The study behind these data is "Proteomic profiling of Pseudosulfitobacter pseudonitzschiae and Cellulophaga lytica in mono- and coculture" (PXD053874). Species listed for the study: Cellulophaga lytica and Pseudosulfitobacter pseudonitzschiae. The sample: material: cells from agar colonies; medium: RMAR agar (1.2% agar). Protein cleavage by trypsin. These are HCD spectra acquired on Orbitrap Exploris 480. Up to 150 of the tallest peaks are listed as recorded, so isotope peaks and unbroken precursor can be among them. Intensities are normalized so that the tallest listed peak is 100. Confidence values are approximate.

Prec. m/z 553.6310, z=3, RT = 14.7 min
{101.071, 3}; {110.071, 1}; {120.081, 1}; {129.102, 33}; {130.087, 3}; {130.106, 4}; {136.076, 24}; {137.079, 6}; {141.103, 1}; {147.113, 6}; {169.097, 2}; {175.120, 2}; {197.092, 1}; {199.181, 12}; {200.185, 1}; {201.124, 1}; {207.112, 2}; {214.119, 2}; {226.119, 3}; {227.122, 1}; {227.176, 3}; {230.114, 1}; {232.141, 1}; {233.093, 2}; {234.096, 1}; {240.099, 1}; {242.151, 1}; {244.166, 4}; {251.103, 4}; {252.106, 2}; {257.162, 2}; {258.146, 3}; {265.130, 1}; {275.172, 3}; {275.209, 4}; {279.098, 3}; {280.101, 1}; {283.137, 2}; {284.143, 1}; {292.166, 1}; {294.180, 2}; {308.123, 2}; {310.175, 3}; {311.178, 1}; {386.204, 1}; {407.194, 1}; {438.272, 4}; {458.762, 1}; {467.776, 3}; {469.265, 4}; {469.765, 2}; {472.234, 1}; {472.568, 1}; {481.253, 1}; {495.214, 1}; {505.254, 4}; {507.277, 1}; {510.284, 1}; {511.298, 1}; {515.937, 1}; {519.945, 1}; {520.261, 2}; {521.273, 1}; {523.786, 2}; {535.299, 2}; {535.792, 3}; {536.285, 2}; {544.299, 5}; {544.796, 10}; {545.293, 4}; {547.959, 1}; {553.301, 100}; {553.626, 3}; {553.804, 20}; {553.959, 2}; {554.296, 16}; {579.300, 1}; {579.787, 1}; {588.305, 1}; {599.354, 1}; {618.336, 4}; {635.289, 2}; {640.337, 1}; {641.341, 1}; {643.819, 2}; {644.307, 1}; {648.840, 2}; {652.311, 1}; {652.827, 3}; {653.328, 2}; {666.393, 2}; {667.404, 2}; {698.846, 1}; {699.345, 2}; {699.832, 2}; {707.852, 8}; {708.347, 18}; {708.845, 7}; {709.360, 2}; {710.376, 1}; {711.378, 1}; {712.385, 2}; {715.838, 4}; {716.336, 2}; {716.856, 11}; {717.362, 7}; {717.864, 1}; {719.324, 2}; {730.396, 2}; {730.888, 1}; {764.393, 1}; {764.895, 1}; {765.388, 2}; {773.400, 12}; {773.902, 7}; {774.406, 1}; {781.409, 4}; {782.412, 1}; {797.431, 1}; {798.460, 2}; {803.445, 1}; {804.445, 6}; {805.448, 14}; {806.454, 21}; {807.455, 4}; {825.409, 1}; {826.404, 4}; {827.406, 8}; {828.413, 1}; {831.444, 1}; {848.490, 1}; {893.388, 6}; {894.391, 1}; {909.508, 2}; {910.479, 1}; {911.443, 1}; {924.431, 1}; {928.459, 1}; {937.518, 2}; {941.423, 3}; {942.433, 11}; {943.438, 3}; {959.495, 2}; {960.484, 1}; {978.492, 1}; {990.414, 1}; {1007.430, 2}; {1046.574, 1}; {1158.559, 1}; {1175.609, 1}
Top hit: LLQEEHKYITEQK (firm, 99%)
Modified residues: none
Chemical formula: C74H119N19O24
Precursor error: +2.2 ppm
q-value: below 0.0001
Observed mass: 1657.871 Da
Explained peaks: y1 147.113 | y2 275.172 | y6 781.409 | y7 909.508 | y8(2+) 523.786 | y9 1175.609 | y9(2+) 588.305 | y10(2+) 652.827 | y11(2+) 716.856 | y12(2+) 773.400 | y12(3+) 515.937 | b2 227.176 | b8(2+) 521.273 | y1-18 129.102 | y1-17 130.087 | y2-18 257.162 | y2-17 258.146 | y3-18 386.204 | y9-18(2+) 579.300 | y10-18(2+) 643.819 | y11-18(2+) 707.852 | y11-17(2+) 708.347 | a2 199.181 | precursor-17(3+) 547.959 | precursor(3+) 553.626 | imm(Q) 101.071 | imm(H) 110.071 | imm(Y) 136.076 | y1-18+i 130.106 | imm(Y)+i 137.079 | a2+i 200.185 | precursor(3+)+i 553.959 | y10(2+)+i 653.328 | y11-17(2+)+i 708.845 | y11(2+)+i 717.362 | y11(2+)+2i 717.864 | y12(2+)+i 773.902 | y12(2+)+2i 774.406 | y6+i 782.412